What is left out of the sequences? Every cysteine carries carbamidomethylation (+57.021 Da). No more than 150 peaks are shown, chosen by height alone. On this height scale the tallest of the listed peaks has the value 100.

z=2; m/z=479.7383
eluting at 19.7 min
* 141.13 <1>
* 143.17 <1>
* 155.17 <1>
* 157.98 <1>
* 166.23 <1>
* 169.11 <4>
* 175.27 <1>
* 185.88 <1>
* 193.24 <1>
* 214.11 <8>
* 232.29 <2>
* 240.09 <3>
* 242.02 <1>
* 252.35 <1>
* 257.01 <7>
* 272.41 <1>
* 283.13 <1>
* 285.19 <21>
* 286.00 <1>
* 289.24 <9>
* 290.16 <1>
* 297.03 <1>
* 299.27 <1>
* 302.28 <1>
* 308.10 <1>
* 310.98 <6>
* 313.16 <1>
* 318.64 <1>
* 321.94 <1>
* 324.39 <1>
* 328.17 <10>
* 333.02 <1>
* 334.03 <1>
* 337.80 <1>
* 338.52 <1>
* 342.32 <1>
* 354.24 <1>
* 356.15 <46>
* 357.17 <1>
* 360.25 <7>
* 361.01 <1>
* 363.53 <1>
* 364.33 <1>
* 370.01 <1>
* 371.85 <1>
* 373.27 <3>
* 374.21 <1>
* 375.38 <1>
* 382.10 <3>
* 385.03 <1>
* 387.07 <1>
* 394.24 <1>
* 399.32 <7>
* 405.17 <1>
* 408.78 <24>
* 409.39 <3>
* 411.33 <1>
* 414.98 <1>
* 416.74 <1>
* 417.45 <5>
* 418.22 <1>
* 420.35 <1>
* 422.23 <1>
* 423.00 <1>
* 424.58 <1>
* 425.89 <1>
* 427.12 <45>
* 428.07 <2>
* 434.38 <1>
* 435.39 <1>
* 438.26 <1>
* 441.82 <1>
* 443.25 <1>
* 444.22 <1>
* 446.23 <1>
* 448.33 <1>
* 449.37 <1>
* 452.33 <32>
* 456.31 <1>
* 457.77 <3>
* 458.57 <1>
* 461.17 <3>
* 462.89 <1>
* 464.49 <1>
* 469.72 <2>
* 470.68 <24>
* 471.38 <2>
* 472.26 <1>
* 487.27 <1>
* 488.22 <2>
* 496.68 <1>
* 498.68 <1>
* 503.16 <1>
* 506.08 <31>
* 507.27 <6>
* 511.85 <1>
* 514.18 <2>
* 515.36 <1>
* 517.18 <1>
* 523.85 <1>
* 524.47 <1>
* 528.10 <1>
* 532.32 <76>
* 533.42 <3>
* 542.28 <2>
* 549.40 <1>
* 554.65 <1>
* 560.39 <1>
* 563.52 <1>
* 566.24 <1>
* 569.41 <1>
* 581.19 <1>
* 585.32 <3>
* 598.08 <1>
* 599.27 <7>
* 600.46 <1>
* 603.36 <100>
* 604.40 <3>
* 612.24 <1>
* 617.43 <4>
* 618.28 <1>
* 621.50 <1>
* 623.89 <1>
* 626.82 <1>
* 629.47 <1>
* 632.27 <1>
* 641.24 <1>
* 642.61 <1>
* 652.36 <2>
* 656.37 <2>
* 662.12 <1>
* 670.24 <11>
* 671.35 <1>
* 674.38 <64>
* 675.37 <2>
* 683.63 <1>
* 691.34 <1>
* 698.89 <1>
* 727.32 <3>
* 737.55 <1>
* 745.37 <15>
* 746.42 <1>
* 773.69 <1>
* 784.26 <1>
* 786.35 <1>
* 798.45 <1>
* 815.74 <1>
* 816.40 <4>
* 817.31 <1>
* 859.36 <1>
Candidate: AAAAAADGAGGR (confidence 99%)
Chemical formula: C37H63N15O15; Precursor mass error: -0.8 ppm; Precursor neutral mass: 957.462 Da; Residues the ladder does not order: G11-R12
Assignments: 232.29 y2 | 289.24 y3 | 360.25 y4 | 532.32 y6 | 603.36 y7 | 674.38 y8 | 745.37 y9 | 373.27 y9++ | 816.40 y10 | 408.78 y10++ | 285.19 b4 | 356.15 b5 | 427.12 b6 | 542.28 b7 | 599.27 b8 | 670.24 b9 | 727.32 b10 | 585.32 y7-H2O | 656.37 y8-H2O | 328.17 a5 | 470.68 p-H2O++ | 357.17 b5 isotope | 428.07 b6 isotope | 533.42 y6 isotope | 600.46 b8 isotope | 604.40 y7 isotope | 671.35 b9 isotope | 675.37 y8 isotope | 746.42 y9 isotope | 817.31 y10 isotope

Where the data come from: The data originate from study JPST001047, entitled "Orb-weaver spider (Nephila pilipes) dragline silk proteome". The sample analysed here came from Nephila pilipes. The sample: material: dragline silk. Proteins were proteolysed with trypsin. Instrument = LTQ Orbitrap. Fragments were measured at unit resolution, so match them within 0.5 m/z.